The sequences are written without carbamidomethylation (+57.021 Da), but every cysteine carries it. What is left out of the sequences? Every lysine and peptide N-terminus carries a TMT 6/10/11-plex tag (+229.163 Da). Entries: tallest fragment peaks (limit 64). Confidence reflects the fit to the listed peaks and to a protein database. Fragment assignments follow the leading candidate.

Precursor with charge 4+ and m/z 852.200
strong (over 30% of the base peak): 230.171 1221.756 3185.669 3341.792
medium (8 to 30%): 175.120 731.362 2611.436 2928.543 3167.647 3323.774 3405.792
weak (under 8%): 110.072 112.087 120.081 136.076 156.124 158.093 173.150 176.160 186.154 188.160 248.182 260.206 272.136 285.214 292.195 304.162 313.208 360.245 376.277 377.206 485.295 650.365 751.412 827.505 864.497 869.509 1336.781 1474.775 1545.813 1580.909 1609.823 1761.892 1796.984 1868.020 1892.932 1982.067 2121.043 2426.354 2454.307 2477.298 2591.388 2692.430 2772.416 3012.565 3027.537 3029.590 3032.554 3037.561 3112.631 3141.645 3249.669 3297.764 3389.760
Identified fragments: 175.12: y1 +R, 650.37: y5, 751.41: y6 +T, 864.50: y7 +L, 1221.76: y8 +K, 1336.78: y9 +D, 1580.91: y11 +MI, 1796.98: y13 +SE, 1868.02: y14 +A, 1982.07: y15 +N, 2426.35: y17 +SK, 2611.44: y19 +NA, 2928.54: y22 +AMD, 3029.59: y23 +T, 377.21: b1 +M[+15.9949], 1609.82: b11, 158.09: y1-NH3, 272.14: y2-NH3, 3012.57: y23-NH3, 485.30: b3-CH4SO, 731.36: b5-CH4SO, 1474.78: b10-CH4SO, 1545.81: b11-CH4SO, 1761.89: b13-CH4SO, 1892.93: b14-CH4SO, 2121.04: b16-CH4SO, 2591.39: b18-CH4SO, 2692.43: b19-CH4SO, 3405.79: p, 112.09: immonium R-NH3, 120.08: immonium F, 230.17: intact tag
Leading candidate: M[+15.9949]TAMDNASKNASEMIDKLTLTFNR, probability 95%
Theoretical neutral mass: 3404.7711 Da
Share of listed intensity explained: 44%
Bonds covered: 14 of 23
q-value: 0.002

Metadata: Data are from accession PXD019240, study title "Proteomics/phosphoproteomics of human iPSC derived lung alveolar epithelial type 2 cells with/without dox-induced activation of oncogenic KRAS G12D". The biological source of the sample is Homo sapiens. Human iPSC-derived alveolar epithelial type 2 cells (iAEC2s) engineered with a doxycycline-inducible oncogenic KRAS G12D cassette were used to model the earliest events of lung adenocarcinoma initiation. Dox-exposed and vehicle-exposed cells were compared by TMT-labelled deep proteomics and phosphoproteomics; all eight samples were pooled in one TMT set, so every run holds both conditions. Sample conditions: strain: iPSC line with NKX2-1 GFP and SFTPC tdTomato reporters; material: iPSC-derived alveolar epithelial type 2 cells; genotype: doxycycline-inducible KRAS G12D in AAVS1; extract: whole proteome; tmt mix: doxycycline vs vehicle. Proteolysis: trypsin. Instrument = Q Exactive HF-X. Fragment peaks have been charge-reduced to 1+ wherever their charge could be determined.